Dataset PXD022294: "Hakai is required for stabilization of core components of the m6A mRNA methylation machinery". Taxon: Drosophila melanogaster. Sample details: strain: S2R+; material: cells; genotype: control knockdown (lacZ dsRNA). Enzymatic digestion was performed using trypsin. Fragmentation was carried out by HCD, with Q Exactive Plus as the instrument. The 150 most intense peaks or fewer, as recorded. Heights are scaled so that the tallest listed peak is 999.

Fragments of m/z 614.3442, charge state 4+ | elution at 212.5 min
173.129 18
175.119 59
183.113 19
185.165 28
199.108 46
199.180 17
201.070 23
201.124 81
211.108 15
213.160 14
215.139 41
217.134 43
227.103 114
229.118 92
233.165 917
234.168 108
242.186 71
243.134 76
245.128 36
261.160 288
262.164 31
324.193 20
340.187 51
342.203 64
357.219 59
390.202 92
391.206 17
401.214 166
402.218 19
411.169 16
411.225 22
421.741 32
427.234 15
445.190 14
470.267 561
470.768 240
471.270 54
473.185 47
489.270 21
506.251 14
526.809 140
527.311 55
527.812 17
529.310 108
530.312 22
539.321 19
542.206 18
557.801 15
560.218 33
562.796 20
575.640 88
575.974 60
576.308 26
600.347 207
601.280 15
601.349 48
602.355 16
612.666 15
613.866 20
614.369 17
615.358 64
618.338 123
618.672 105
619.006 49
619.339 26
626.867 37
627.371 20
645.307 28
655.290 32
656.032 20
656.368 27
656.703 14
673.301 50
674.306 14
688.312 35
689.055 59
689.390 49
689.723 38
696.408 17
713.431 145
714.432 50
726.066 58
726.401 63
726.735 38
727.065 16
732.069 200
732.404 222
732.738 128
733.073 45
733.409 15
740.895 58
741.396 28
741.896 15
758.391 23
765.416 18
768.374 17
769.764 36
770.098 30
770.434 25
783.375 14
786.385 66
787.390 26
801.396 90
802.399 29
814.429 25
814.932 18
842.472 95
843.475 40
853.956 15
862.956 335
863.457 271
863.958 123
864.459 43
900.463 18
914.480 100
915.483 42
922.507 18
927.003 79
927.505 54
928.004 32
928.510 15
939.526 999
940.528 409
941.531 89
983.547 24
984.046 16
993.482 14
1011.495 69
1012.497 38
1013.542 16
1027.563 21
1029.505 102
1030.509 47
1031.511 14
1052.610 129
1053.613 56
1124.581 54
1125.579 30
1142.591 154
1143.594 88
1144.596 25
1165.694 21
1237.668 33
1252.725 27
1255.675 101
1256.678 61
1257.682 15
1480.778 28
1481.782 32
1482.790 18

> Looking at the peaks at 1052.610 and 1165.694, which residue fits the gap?
The observed gap, 113.084, agrees with the residue mass of leucine or isoleucine (L/I), 113.084.

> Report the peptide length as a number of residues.
Its length is 20 residues.

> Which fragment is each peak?
int SI-28 = 173.129 | y1 = 175.119 | int SI-18 = 183.113 | int VI-28 = 185.165 | int PE-28 = 199.108 | int SI = 201.124 | int EV-18 = 211.108 | int VI = 213.160 | int LE-28 = 215.139 | int PF-28 = 217.134 | int PE = 227.103 | int EV = 229.118 | a2 = 233.165 | a2 13C = 234.168 | int IK = 242.186 | int LE = 243.134 | int PF = 245.128 | b2 = 261.160 | b2 13C = 262.164 | int LEV-18 = 324.193 | int LPE = 340.187 | int LEV = 342.203 | y6^2 = 357.219 | b3 = 390.202 | b3 13C = 391.206 | y3 = 401.214 | y3 13C = 402.218 | int PEIA = 411.225 | y7^2 = 421.741 | y8^2 = 470.267 | y8^2 13C = 470.768 | y8^2 13C2 = 471.270 | int PFC[Nethylmaleimide] = 473.185 | b4 = 489.270 | y9^2 = 526.809 | y9^2 13C = 527.311 | y9^2 13C2 = 527.812 | y4 = 529.310 | y4 13C = 530.312 | int PEIAK = 539.321 | int PFC[Nethylmaleimide]S = 560.218 | y14^3 = 575.640 | y14^3 13C = 575.974 | y14^3 13C2 = 576.308 | y5 = 600.347 | int KPFC[Nethylmaleimide] = 601.280 | y5 13C = 601.349 | y5 13C2 = 602.355 | y15^3 = 618.338 | y15^3 13C = 618.672 | y15^3 13C2 = 619.006 | y15^3 13C3 = 619.339 | y11^2 = 626.867 | y11^2 13C = 627.371 | y16^3 = 656.032 | y16^3 13C = 656.368 | y16^3 13C2 = 656.703 | int PFC[Nethylmaleimide]SI = 673.301 | int PFC[Nethylmaleimide]SI 13C = 674.306 | y17^3 = 689.055 | y17^3 13C = 689.390 | y17^3 13C2 = 689.723 | y6-17 = 696.408 | y6 = 713.431 | y6 13C = 714.432 | y18^3 = 732.069 | y18^3 13C = 732.404 | y18^3 13C2 = 732.738 | y18^3 13C3 = 733.073 | y12^2 = 740.895 | y12^2 13C = 741.396 | y12^2 13C2 = 741.896 | y19^3 = 769.764 | y19^3 13C = 770.098 | y19^3 13C2 = 770.434 | int PFC[Nethylmaleimide]SIL = 786.385 | int PFC[Nethylmaleimide]SIL 13C = 787.390 | y13^2 = 814.429 | y13^2 13C = 814.932 | y7 = 842.472 | y7 13C = 843.475 | y14-18^2 = 853.956 | y14^2 = 862.956 | y14^2 13C = 863.457 | y14^2 13C2 = 863.958 | y14^2 13C3 = 864.459 | y8-17 = 922.507 | y15^2 = 927.003 | y15^2 13C = 927.505 | y15^2 13C2 = 928.004 | y15^2 13C3 = 928.510 | y8 = 939.526 | y8 13C = 940.528 | y8 13C2 = 941.531 | y16^2 = 983.547 | y16^2 13C = 984.046 | y9 = 1052.610 | y9 13C = 1053.613 | y10 = 1165.694 | y11 = 1252.725 | y12 = 1480.778 | y12 13C = 1481.782 | y12 13C2 = 1482.790

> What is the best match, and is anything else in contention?
1. FLEVIKPFC[Nethylmaleimide]SILPEIAKPER (0.99)

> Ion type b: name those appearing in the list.
b2, b3 and b4.

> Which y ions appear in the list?
y1, y3, y4, y5, y6, y7, y8, y9, y10, y11, y12, y13, y14, y15, y16, y17, y18 and y19.